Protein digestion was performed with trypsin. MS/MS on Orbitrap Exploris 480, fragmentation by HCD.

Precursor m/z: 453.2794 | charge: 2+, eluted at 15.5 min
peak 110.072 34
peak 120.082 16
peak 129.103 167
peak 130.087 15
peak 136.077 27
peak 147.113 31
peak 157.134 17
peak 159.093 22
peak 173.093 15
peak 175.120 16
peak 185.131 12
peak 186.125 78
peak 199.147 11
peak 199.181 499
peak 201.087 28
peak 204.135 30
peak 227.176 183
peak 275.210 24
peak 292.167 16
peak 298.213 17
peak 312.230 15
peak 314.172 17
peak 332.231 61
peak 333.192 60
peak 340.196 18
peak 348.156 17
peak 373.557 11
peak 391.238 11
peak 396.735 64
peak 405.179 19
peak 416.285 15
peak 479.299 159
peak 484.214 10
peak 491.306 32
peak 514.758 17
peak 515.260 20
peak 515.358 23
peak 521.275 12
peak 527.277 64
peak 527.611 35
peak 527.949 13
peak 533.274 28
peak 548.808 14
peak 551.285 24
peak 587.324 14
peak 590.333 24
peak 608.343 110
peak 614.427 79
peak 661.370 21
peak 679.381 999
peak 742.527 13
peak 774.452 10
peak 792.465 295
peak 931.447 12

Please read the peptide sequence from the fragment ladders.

Converting the precursor at m/z 453.2794 (2+) to neutral mass gives 904.544 Da.

From the C-terminus, the y series, with water plus one proton (19.018) as its origin:
y1 147.113: +128.095 = K
y2 275.210: +128.097 = K
y3 332.231: +57.021 = G
y4 479.299: +147.068 = F
y5 608.343: +129.044 = E
y6 679.381: +71.038 = A
y7 792.465: +113.084 = L/I
Last y -> MH+ (whole peptide): 113.09 = L/I

b ladder from the N-terminus, baseline proton = 1.007:
b2 227.176: +226.169 = maybe L/I + L/I
b3 298.213: +71.037 = A

The sequence assigned to this spectrum is LLAEFGKK, and its computed mass is 904.538 Da. These steps cannot tell L from I.

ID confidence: high
Labelled peaks: 120.082 immonium F, 129.103 y1-18, 130.087 y1-17, 147.113 y1, 157.134 internal LA-28, 173.093 internal AE-28, 185.131 internal LA, 186.125 internal GK, 199.181 a2, 201.087 internal AE, 227.176 b2, 275.210 y2, 298.213 b3, 314.172 internal LAE, 332.231 y3, 333.192 internal FGK, 340.196 y6^2+, 348.156 internal AEF, 396.735 y7^2+, 405.179 internal AEFG, 479.299 y4, 590.333 y5-18, 608.343 y5, 661.370 y6-18, 679.381 y6, 774.452 y7-18, 792.465 y7
Looks chimeric with: YKVVLVGK (2+), giving 204.135 y2, 292.167 b2, 391.238 b3, 416.285 y4, 515.358 y5, 614.427 y6, 742.527 y7